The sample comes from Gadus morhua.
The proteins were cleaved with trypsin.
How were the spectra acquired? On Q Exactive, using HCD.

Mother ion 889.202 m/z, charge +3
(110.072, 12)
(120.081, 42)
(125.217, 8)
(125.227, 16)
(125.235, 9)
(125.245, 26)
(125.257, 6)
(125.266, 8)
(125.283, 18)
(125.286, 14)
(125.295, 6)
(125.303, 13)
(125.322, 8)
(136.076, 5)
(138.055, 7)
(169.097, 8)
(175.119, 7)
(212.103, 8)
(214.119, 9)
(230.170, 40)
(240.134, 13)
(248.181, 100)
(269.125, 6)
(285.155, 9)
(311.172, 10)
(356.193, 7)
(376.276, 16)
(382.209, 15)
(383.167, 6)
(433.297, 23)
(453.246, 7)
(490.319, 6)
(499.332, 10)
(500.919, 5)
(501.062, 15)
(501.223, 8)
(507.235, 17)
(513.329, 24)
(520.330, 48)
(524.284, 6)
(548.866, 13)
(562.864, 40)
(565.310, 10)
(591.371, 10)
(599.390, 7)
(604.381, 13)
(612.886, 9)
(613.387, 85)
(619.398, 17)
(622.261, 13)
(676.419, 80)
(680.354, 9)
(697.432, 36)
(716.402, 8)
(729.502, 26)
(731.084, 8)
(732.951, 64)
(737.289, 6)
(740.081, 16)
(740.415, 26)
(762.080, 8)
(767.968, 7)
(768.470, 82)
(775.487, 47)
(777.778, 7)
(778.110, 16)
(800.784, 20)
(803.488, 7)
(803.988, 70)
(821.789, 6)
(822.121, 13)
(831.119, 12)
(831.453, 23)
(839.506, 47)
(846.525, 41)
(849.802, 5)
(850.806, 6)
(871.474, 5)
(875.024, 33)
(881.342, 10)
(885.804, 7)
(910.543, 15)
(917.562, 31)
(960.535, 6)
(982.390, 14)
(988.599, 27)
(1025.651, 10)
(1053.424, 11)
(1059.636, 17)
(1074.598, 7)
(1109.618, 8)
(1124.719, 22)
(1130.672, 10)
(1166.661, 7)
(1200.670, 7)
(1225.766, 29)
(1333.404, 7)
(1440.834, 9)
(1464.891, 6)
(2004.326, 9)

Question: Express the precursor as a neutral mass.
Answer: Applying (m/z − 1.00728) × 3 yields 2664.584 Da.

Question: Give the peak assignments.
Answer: internal PA at 169.097, internal AAA at 214.119, whole tag at 230.170, internal PAA at 240.134, internal AAAA at 285.155, internal PAAA at 311.172, y1 at 376.276, internal PAAAA at 382.209, y2 at 433.297, internal PAAAAA at 453.246, b7^2 at 513.329, y3 at 520.330, b8^2 at 562.864, b9-H2O^2 at 604.381, b9^2 at 613.387, y4 at 619.398, y5 at 676.419, b11^2 at 697.432, b3 at 729.502, b12^2 at 732.951, b13^2 at 768.470, y6 at 775.487, b14^2 at 803.988, b15^2 at 839.506, y7 at 846.525, b16^2 at 875.024, b17^2 at 910.543, y8 at 917.562, y21-NH3^2 at 960.535, y9 at 988.599, b7 at 1025.651, y10 at 1059.636, b8 at 1124.719, y11 at 1130.672, b9 at 1225.766, y15 at 1440.834, b12 at 1464.891

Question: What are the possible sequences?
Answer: (tmt)-AAK(tmt)PAGAVTPAAAAAAAAVGVSGK(tmt)
Confidence in the match: 99%